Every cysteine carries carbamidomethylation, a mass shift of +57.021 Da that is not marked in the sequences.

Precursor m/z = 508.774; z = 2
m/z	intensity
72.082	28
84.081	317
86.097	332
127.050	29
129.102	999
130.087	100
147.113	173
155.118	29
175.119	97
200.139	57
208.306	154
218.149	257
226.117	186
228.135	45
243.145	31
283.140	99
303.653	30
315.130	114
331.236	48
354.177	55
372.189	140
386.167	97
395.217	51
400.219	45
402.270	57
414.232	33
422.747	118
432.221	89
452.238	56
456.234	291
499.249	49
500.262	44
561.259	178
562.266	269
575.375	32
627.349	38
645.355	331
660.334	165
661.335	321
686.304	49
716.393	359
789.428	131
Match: GDKAGADAIAK, confident
PTMs: none
Matched intensity: 61%
Bond coverage: 7 of 10
Source protein: Sugar ABC transporter periplasmic protein (RAM_13120, A0A9R0U7X1)
Protein positions: 313-323
Species: Amycolatopsis mediterranei
Precursor neutral mass: 1015.533 Da
Peaks accounted for: y1-H2O 129.102, y8 716.393, immonium L/I 86.097, y7 645.355, immonium K-NH3 84.081, y2 218.149, y1 147.113, b4 372.189, y9^2 422.747, internal AGAD 315.130, y1-NH3 130.087, b3-H2O 283.140, y4 402.270, y2-H2O 200.139, b4-H2O 354.177, b8 686.304, y3 331.236, precursor-NH3^2 500.262, y7-H2O 627.349, y9-NH3^2 414.232

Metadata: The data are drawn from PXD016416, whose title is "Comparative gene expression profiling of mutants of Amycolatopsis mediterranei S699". Organism(s): Amycolatopsis mediterranei S699. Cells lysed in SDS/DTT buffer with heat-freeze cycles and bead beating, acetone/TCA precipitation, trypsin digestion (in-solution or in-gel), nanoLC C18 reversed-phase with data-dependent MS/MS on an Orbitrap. The sample: material: cells. Digestion enzyme: trypsin. The data come from Q Exactive.